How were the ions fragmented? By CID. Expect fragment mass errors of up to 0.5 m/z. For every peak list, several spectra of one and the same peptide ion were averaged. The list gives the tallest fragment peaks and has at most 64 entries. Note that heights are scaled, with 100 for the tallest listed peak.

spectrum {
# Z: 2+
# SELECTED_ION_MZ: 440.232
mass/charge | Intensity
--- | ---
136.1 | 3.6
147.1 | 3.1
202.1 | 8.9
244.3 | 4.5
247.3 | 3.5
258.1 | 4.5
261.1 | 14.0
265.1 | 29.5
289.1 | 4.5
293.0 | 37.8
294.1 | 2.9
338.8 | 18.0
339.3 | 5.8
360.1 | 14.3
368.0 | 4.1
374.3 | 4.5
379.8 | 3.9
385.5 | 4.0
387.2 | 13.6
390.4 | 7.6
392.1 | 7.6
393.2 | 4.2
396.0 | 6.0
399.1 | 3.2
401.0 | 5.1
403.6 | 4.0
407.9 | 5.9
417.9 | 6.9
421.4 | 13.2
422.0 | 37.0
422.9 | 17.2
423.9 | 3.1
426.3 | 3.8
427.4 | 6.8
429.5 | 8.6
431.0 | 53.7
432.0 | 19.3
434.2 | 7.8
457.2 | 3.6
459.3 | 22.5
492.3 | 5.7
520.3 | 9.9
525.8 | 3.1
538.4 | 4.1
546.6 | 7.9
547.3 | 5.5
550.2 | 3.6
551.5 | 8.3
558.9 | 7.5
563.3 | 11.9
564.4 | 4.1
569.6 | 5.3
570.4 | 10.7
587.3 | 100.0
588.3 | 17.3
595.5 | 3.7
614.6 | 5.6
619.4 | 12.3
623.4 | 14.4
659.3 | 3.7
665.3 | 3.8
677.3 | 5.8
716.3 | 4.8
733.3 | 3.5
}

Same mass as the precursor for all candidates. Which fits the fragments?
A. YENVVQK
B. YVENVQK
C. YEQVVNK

Option C, YEQVVNK. Count the b and y ions that match: 7 for A, 6 for B and 11 for C.

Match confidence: 99%
Assignments: 147.1 (y1); 261.1 (y2); 360.1 (y3); 459.3 (y4); 587.3 (y5); 293.0 (b2); 421.4 (b3); 520.3 (b4); 619.4 (b5); 733.3 (b6); 570.4 (y5-NH3); 265.1 (a2); 431.0 (parent-H2O++); 588.3 (y5 isotope)